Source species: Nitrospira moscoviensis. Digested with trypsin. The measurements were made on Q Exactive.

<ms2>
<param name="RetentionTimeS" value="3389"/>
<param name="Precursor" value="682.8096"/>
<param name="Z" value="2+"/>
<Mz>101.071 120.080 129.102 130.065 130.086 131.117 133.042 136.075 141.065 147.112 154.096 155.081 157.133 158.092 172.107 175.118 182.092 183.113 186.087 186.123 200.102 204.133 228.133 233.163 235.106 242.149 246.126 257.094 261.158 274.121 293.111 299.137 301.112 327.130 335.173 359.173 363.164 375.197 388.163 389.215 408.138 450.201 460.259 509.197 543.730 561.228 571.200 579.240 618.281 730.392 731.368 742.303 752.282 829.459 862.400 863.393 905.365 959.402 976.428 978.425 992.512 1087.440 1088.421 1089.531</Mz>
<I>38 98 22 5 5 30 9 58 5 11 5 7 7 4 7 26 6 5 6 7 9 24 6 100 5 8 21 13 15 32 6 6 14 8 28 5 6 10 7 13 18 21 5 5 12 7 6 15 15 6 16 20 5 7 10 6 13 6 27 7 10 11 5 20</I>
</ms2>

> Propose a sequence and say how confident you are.
FIQAYYEDMGK
Conf.: 0.99
Other possibilities: n/a

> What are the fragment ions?
y1 (147.112) | y2 (204.133) | y3 (335.173) | y4 (450.201) | y5 (579.240) | y6 (742.303) | y7 (905.365) | b2 (261.158) | b3 (389.215) | y1-H2O (129.102) | y1-NH3 (130.086) | y2-H2O (186.123) | y5-H2O (561.228) | y9-NH3 (1087.440) | y9-H2O++ (543.730) | a2 (233.163) | int(QA-CO) (172.107) | int(QA) (200.102) | int(AY) (235.106) | int(IQ) (242.149) | int(YE) (293.111) | int(YY-CO) (299.137) | int(YY) (327.130) | int(QAY) (363.164) | int(YED) (408.138) | int(YYED) (571.200) | imm Q (101.071) | imm F (120.080) | imm Y (136.075)
Probably co-isolated: IC[Carbamidomethyl]LNMINEAER, 2+, precursor 681.83. Ions: y1 (175.118) | b2 (274.121) | y3 (375.197) | y5 (618.281) | y6 (731.368) | y7 (862.400) | y9 (1089.531)